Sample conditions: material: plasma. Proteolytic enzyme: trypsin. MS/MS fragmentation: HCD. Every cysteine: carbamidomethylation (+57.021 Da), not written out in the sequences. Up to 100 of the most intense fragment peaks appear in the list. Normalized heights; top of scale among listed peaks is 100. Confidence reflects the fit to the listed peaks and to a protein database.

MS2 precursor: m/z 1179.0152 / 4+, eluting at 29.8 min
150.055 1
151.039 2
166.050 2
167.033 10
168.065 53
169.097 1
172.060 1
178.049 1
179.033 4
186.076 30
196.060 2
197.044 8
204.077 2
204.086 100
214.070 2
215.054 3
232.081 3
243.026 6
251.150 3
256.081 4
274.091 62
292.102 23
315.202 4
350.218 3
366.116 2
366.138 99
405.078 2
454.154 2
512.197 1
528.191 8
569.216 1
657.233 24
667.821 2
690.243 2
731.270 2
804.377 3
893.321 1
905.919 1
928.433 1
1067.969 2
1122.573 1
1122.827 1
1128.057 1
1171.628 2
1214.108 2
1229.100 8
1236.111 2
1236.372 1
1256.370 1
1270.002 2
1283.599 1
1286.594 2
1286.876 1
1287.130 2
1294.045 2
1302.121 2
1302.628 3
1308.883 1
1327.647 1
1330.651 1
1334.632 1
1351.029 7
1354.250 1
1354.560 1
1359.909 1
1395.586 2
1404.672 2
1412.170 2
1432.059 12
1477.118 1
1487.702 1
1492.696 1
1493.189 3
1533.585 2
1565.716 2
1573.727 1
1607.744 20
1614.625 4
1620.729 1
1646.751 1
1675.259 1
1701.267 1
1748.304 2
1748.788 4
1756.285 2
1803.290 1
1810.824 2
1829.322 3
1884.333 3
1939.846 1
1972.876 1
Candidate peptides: unidentified